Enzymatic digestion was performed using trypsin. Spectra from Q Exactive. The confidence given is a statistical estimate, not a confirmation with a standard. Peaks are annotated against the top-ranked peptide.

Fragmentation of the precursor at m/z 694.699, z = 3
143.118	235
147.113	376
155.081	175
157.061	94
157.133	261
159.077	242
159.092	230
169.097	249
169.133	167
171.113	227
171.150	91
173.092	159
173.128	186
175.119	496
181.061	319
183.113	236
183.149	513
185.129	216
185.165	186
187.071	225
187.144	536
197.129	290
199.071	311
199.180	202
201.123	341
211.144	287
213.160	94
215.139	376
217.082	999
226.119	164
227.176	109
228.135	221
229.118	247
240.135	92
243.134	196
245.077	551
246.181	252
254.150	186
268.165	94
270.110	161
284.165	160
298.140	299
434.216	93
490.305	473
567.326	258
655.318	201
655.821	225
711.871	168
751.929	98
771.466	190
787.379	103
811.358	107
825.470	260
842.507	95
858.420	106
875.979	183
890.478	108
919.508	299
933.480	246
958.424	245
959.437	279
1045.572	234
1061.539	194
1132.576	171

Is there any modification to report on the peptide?
Nope.

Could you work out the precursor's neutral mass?
Multiplying (m/z − 1.00728) by 3 gives a neutral mass of 2081.075 Da.

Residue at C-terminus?
Lysine (K).

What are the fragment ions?
147.113: y1+ +K | 246.181: y2+ +V | 173.128: y3++ +V | 771.466: y8+ | 842.507: y9+ +A | 751.929: y14++ | 825.470: y15++ +F | 875.979: y16++ +T | 919.508: y17++ +S | 245.077: b2+ +DE | 217.082: a2+

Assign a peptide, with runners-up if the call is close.
DESTFMRPIYAGNALAVVK, firm, 99%

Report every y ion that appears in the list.
y1, y2, y3, y8, y9, y14, y15, y16 and y17.

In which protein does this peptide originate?
Electron transfer flavoprotein alpha/beta-subunit N-terminal domain-containing protein (PANT1444_LOCUS16932, A0A7S0F3M5), residues 148 to 166.

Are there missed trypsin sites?
None.